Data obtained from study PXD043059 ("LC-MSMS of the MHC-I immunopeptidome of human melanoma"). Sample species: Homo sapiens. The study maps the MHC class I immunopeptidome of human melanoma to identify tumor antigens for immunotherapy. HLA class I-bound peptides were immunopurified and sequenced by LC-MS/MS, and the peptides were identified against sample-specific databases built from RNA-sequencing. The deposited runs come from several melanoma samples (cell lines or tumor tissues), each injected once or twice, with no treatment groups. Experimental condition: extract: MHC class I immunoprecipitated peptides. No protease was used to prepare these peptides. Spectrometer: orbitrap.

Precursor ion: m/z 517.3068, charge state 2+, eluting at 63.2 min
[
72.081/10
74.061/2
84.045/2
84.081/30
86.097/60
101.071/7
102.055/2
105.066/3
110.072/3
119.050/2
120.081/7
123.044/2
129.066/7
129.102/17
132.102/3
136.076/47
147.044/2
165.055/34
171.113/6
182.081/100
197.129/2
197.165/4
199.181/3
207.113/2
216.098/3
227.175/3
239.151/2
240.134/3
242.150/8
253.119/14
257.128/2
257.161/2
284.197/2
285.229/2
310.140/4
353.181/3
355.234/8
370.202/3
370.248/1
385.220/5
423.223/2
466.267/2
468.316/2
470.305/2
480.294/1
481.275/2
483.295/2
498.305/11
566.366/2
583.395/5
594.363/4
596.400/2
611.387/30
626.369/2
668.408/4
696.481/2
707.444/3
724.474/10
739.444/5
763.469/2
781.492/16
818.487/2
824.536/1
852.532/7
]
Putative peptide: KQQLLIGAY
Confidence in the match: high, 99%
Alternative assignments: -
Calculated monoisotopic mass: 1032.5968 Da
Mass error: +2.2 ppm
Backbone bonds with an ion: 7 of 8
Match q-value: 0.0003
Precursor neutral mass: 1032.599 Da
Stretches of unproven order: K1-Q2
Peak identities:
84.045: immonium Q-NH3
84.081: immonium K-NH3
86.097: immonium L/I
101.071: immonium Q
129.066: internal GA
136.076: immonium Y
171.113: internal IG
182.081: y_1
199.181: internal LL-CO
227.175: internal LL
239.151: b_2-H2O
240.134: b_2-NH3
242.150: internal QL
253.119: y_2
257.161: b_2
284.197: internal LIG
310.140: y_3
355.234: internal QLL
385.220: b_3
423.223: y_4
468.316: internal QLLI
470.305: a_4
480.294: b_4-H2O
481.275: b_4-NH3
483.295: internal QQLL
498.305: b_4
583.395: a_5
594.363: b_5-NH3
611.387: b_5
696.481: a_6
707.444: b_6-NH3
724.474: b_6
781.492: b_7
824.536: a_8
852.532: b_8